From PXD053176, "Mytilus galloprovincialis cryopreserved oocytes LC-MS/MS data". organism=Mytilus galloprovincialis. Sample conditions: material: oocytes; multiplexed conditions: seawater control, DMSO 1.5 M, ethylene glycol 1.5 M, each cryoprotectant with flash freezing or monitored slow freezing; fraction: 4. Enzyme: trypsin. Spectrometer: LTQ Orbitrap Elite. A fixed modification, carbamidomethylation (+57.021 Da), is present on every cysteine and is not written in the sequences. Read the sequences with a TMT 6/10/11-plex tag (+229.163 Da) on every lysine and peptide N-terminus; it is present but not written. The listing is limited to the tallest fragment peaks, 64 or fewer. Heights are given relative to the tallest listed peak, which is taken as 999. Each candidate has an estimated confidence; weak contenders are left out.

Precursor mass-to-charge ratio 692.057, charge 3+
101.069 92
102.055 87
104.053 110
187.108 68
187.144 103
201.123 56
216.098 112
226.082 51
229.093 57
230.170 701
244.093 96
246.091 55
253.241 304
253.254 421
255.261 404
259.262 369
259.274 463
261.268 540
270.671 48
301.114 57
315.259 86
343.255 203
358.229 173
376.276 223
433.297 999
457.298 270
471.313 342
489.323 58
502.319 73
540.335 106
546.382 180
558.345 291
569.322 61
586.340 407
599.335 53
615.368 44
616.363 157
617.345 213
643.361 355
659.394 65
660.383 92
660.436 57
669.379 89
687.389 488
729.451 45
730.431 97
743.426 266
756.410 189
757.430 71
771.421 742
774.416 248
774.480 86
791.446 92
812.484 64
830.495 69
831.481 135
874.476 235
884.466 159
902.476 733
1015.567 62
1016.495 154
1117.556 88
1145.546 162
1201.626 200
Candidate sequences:
  QVTESQLADVNNIGK - high
Calculated mass: 2073.1472 Da
Explained intensity: 40%
Backbone bonds with an ion: 11 of 14
Precursor neutral mass: 2073.149 Da
Labelled peaks: y1 = 376.276, y2 = 433.297, y3 = 546.382, b1 = 358.229, b2 = 457.298, b3 = 558.345, b4 = 687.389, b5 = 774.416, b6 = 902.476, b7 = 1015.567, b9 = 1201.626, b3-H2O = 540.335, b4-H2O = 669.379, b5-H2O = 756.410, b6-H2O = 884.466, a4 = 659.394, imm. E = 102.055, tag ion = 230.170